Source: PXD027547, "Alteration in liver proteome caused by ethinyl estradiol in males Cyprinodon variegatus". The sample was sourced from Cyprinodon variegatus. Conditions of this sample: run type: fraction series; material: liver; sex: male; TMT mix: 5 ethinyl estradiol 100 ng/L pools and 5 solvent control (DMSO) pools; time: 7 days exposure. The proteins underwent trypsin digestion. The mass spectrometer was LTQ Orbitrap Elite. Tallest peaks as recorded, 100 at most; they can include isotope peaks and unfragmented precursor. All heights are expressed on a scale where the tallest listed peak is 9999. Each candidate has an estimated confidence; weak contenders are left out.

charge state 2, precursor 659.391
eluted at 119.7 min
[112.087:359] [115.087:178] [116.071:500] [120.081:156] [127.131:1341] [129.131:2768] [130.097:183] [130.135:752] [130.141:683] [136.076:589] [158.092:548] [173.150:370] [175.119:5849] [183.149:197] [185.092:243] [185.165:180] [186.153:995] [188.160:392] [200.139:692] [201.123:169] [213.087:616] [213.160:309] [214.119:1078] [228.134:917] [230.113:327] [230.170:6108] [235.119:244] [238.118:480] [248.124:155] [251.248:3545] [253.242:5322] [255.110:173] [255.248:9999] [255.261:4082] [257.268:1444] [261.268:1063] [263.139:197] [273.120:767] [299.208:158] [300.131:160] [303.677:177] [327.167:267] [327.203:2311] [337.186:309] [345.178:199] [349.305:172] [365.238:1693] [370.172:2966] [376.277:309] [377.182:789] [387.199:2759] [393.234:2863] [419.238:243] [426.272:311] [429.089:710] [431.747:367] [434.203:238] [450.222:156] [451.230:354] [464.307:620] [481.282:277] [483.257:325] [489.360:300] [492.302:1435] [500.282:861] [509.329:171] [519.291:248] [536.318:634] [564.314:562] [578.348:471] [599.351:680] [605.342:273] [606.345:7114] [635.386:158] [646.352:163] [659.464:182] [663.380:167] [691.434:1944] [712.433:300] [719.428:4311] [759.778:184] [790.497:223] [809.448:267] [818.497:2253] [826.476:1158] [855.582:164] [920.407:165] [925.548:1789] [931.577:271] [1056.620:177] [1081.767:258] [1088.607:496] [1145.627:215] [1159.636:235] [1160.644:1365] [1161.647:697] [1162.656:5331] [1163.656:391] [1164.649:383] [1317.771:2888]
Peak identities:
| m/z | ion |
|---|---|
| 175.119 | y1+ |
| 387.199 | y3+ |
| 500.282 | y4+ |
| 599.351 | y5+ |
| 712.433 | y6+ |
| 826.476 | y7+ |
| 925.548 | y8+ |
| 393.234 | b1+ |
| 492.302 | b2+ |
| 606.345 | b3+ |
| 719.428 | b4+ |
| 818.497 | b5+ |
| 931.577 | b6+ |
| 158.092 | y1-NH3+ |
| 273.120 | y2-NH3+ |
| 370.172 | y3-NH3+ |
| 483.257 | y4-NH3+ |
| 809.448 | y7-NH3+ |
| 365.238 | a1+ |
| 464.307 | a2+ |
| 578.348 | a3+ |
| 691.434 | a4+ |
| 790.497 | a5+ |
| 1317.771 | prec+ |
| 327.203 | int. VNI |
| 426.272 | int. VNIV |
| 112.087 | immonium R-NH3 |
| 136.076 | immonium Y |
| 230.170 | cleaved tag |
| 127.131 | reporter ion |
| 129.131 | reporter ion |
| 130.135 | reporter ion |
| 130.141 | reporter ion |
Possible peptides:
#1 [TMT6plex]-YVNIVIPDR - 0.99
Modified residues: a TMT 6/10/11-plex tag on the N-terminus | Monoisotopic mass: 1316.7655 Da | Intensity explained: 53% | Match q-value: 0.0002 | Protein: Si:ch211-215k15.4 (A0A3Q2DAQ4) | Taxon: Cyprinodon variegatus | Neutral mass: 1316.767 Da | Residues the ladder does not order: P7-D8